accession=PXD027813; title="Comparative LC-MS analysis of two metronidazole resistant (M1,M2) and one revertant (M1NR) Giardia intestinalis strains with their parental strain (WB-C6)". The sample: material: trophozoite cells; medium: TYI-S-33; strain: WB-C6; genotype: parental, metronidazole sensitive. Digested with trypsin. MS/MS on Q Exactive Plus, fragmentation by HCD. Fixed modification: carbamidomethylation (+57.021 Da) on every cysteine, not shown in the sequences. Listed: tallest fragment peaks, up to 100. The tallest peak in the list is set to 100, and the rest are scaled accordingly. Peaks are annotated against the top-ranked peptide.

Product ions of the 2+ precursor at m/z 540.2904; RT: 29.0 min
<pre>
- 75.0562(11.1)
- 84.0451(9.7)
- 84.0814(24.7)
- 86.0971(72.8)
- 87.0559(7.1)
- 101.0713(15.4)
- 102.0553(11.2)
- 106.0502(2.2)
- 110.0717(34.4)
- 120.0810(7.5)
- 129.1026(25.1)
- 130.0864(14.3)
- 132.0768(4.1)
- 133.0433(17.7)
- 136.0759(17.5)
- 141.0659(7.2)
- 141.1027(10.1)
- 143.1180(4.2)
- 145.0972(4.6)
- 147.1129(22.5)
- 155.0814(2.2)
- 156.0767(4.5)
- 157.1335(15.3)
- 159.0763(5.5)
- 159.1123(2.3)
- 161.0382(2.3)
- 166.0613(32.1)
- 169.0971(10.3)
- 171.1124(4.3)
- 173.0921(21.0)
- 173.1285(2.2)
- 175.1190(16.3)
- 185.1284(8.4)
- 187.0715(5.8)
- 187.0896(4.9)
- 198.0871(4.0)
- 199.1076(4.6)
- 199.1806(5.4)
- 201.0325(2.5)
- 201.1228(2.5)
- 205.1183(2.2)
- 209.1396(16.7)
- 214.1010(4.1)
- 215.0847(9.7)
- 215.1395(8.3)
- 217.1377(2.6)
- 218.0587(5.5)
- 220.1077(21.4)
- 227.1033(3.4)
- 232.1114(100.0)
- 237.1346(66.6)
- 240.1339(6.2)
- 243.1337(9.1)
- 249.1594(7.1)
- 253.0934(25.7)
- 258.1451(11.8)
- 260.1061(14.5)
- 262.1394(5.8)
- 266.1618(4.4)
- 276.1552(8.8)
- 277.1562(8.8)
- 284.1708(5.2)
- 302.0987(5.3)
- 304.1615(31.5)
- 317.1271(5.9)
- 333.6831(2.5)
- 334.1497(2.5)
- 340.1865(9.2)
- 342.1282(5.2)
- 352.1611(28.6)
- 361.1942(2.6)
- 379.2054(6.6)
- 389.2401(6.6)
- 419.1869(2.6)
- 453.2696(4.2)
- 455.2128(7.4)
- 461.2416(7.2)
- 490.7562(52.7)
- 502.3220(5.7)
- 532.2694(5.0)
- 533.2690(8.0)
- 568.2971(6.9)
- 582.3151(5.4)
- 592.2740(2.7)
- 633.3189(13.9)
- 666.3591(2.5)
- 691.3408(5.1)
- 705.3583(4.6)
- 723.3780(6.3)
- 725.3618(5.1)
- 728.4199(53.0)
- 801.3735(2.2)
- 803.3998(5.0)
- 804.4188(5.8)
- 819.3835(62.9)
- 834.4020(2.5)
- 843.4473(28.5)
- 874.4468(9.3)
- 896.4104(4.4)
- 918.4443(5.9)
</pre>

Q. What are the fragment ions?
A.
- 147.1129: y1 +K
- 276.1552: y2 +E
- 389.2401: y3 +L
- 502.3220: y4 +L
- 728.4199: y6 +PE
- 843.4473: y7 +D
- 490.7562: y8 2+ +H
- 237.1346: b2 +VH
- 352.1611: b3 +D
- 691.3408: b6 +PEL
- 804.4188: b7 +L
- 129.1026: y1-H2O
- 130.0864: y1-NH3
- 258.1451: y2-H2O
- 334.1497: b3-H2O
- 209.1396: a2
- 340.1865: int PEL
- 342.1282: int DPE
- 453.2696: int PELL
- 455.2128: int DPEL
- 582.3151: int PELLE
- 84.0451: imm(E-H2O)
- 84.0814: imm(K-NH3)
- 86.0971: imm(L/I)
- 102.0553: imm(E)
- 110.0717: imm(H)

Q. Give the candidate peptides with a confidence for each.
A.
* VHDPELLEK (0.99)

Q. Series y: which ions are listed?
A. y1, y2, y3, y4, y6, y7 and y8.

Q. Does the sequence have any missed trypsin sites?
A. Missed sites: 0.